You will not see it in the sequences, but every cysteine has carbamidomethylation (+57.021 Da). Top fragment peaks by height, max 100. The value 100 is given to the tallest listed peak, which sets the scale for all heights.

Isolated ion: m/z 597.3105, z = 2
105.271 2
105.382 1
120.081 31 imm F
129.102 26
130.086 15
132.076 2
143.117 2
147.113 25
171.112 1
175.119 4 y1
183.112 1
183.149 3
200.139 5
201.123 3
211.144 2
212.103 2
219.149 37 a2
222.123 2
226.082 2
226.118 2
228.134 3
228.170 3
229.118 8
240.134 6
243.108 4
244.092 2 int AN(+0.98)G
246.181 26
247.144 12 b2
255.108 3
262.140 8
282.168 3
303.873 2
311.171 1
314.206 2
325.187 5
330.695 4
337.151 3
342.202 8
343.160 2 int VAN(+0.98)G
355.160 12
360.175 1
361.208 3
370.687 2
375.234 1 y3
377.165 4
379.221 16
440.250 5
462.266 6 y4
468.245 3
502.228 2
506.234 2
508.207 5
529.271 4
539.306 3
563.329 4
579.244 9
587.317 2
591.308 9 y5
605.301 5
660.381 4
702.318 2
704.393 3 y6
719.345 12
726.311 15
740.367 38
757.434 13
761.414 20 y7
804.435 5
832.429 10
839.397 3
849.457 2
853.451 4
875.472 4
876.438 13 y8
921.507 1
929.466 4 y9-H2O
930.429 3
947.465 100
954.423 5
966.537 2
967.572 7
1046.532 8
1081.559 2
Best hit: FVAN(+0.98)GIESSIR (confidence 99%)
Modifications: deamidation on N4
Error: -2.0 ppm
Backbone bonds with an ion: 8 of 10
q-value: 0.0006
From protein: Obscurin (OBSCN, Q5VST9)
Organism: Homo sapiens

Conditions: Biological source: Homo sapiens. Sample details: material: right atrium biopsy; clinical group: mitral valve regurgitation; fraction: 9. Proteins were proteolysed with trypsin. The instrument was Q Exactive, and the fragmentation method was HCD.